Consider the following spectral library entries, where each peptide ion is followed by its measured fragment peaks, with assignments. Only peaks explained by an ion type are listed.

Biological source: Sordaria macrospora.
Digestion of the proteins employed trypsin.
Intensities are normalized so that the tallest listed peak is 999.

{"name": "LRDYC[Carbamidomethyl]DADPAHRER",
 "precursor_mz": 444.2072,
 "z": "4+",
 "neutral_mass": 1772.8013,
 "ions": [[765.410, 999, "y6"], [520.288, 177, "a4"], [548.283, 161, "b4"], [1066.505, 151, "y9"], [385.219, 139, "b3"], [951.476, 112, "y8"], [748.385, 112, "y6-NH3"], [823.343, 102, "b6"], [136.076, 89, "immonium Y"], [133.043, 86, "immonium C(cam)"], [175.119, 66, "y1"], [580.291, 46, "y4-NH3"], [680.313, 45, "a5"], [880.435, 44, "y7"], [668.357, 42, "y5"], [253.165, 39, "b2-NH3"], [708.309, 32, "b5"], [651.333, 23, "y5-NH3"], [597.325, 21, "y4"], [159.076, 21, "DA-CO internal"], [270.192, 19, "b2"], [187.071, 18, "DA internal"], [591.300, 17, "PAHRE internal"], [255.810, 10, "y6+++"]]}
How sure: secure, 99%

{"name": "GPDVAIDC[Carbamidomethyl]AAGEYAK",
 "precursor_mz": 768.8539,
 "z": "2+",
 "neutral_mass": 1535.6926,
 "ions": [[1168.531, 999, "y11"], [270.108, 890, "b3"], [984.408, 872, "y9"], [1097.493, 770, "y10"], [341.182, 511, "a4"], [869.383, 344, "y8"], [412.218, 243, "a5"], [638.314, 198, "y6"], [567.278, 197, "y5"], [440.213, 182, "b5"], [213.087, 179, "PD internal"], [369.176, 168, "b4"], [381.212, 167, "y3"], [155.082, 161, "b2"], [127.086, 139, "a2"], [709.350, 134, "y7"], [525.301, 106, "a6"], [1267.600, 99, "y12"], [147.113, 86, "y1"], [129.102, 76, "y1-H2O"], [218.150, 73, "y2"], [422.203, 64, "b5-H2O"], [312.155, 60, "PDV internal"], [383.192, 53, "PDVA internal"], [510.251, 52, "y4"], [553.295, 50, "b6"], [136.076, 41, "immonium Y"], [130.086, 37, "y1-NH3"], [418.138, 34, "DC[Carbamidomethyl]AA internal"], [303.111, 32, "C[Carbamidomethyl]AA internal"], [252.098, 29, "b3-H2O"], [171.112, 25, "VA internal"], [347.102, 25, "DC[Carbamidomethyl]A internal"], [535.285, 22, "b6-H2O"], [350.133, 20, "GEY internal"], [852.356, 20, "y8-NH3"]]}
How sure: secure, 99%

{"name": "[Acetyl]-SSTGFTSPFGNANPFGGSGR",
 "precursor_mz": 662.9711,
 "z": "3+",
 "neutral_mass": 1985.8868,
 "ions": [[677.336, 999, "y7"], [357.141, 351, "b4-H2O"], [791.380, 281, "y8"], [1033.482, 247, "y11"], [433.215, 222, "y5"], [300.119, 180, "b3-H2O"], [1277.598, 176, "y13"], [862.413, 151, "y9"], [217.133, 128, "PF-CO internal"], [580.281, 127, "y6"], [375.154, 120, "b4"], [1180.538, 63, "y12"], [487.231, 60, "PFGNA internal"], [416.192, 54, "y5-NH3"], [199.072, 40, "b2-H2O"], [660.317, 33, "y7-NH3"], [302.148, 27, "y3-NH3"], [245.129, 24, "PF internal"], [976.461, 23, "y10"], [249.123, 22, "FT internal"], [175.120, 22, "y1"], [605.249, 21, "b6-H2O"], [189.088, 19, "a2"], [306.144, 19, "TGF internal"], [522.220, 18, "b5"], [376.197, 18, "y4"], [659.325, 17, "y7-H2O"], [158.093, 13, "y1-NH3"]]}
How sure: secure, 99%